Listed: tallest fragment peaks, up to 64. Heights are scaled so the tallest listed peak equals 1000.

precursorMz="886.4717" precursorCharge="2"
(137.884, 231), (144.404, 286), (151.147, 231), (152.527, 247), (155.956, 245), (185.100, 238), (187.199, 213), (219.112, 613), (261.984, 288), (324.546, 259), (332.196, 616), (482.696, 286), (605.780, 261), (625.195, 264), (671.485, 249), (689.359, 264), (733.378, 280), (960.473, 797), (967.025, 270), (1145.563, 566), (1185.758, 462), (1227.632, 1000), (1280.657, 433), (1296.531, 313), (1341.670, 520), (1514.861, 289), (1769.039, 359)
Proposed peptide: AFLVNPAVGPEAISGSSR
P(correct): 90%
Other possibilities: n/a
Theoretical neutral mass: 1770.9264 Da
Cleavages seen: 5 of 17
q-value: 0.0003
Protein match: SIS domain-containing protein (gckr, A0A671YWS5)
Position in protein: 237-254
Interpreted peaks:
| m/z | ion |
|---|---|
| 219.11 | b2 |
| 332.20 | b3 |
| 960.47 | y10 |
| 1227.63 | y13 |
| 1341.67 | y14 |

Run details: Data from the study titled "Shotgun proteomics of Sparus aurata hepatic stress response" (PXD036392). Organism(s): Sparus aurata. Label-free shotgun proteomics of gilthead seabream liver to characterise the hepatic stress response. Three separate trials (overcrowding, repeated net handling with air exposure, and hypoxia) each compared a control group with a challenged group in triplicate tanks, with two fish sampled per tank. The sample: material: liver; trial: hypoxia; time: 48 h. Peptides were generated by digestion with trypsin. Instrument = Q Exactive.